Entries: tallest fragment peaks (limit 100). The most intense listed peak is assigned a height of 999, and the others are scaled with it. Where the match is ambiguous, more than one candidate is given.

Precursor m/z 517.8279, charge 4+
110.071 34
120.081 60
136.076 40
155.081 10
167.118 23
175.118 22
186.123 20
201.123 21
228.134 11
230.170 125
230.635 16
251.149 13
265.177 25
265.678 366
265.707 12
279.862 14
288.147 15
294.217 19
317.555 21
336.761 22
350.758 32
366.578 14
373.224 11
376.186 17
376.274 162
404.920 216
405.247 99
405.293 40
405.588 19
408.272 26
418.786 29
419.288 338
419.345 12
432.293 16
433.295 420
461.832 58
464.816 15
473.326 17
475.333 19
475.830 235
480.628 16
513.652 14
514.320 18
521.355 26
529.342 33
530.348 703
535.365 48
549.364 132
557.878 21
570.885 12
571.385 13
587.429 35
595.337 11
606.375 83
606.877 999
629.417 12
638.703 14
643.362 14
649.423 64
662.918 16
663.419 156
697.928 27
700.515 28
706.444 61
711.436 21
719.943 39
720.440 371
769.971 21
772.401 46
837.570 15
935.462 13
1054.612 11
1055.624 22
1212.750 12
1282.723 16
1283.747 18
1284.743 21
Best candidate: (+229.16)-K(+229.16)IHLFDINVPGK(+229.16)
Probability: 0.99
Runners-up: n/a
Molecular formula: C89[13C]12H165N20[15N]3O22; Theoretical neutral mass: 2067.2813 Da; Explained intensity: 79%; Bonds covered: 11 of 11; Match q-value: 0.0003; Source protein: omega-amidase (NIT2, A0A8V0XVD3); Position in protein: 125-136; Taxon: Gallus gallus; Observed mass: 2067.282 Da; Order taken from the database: none
Ions assigned: 110.071 (Imm-H), 120.081 (Imm-F), 155.081 (internal PG), 228.134 (internal IN), 230.170 (whole tag), 251.149 (internal IH), 265.678 (y3++), 279.862 (b3+++), 294.217 (b1++), 317.555 (b4+++), 350.758 (b2++), 366.578 (b5+++), 376.186 (internal LFD), 376.274 (y1), 404.920 (b6+++), 419.288 (b3++), 433.295 (y2), 475.830 (b4++), 480.628 (b8+++), 513.652 (b9+++), 530.348 (y3), 549.364 (b5++), 587.429 (b1), 606.877 (b6++), 629.417 (y4), 663.419 (b7++), 700.515 (b2), 711.436 (b8-H2O++), 720.440 (b8++), 769.971 (b9++), 837.570 (b3), 1212.750 (b6)

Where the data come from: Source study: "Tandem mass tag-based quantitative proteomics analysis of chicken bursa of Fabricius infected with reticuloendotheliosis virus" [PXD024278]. The sample was prepared from Gallus gallus. Experimental condition: strain: specific-pathogen-free chicken; material: bursa of Fabricius; fraction: 5. Protease for the digest: trypsin. Fragmentation: HCD; instrument: Q Exactive Plus.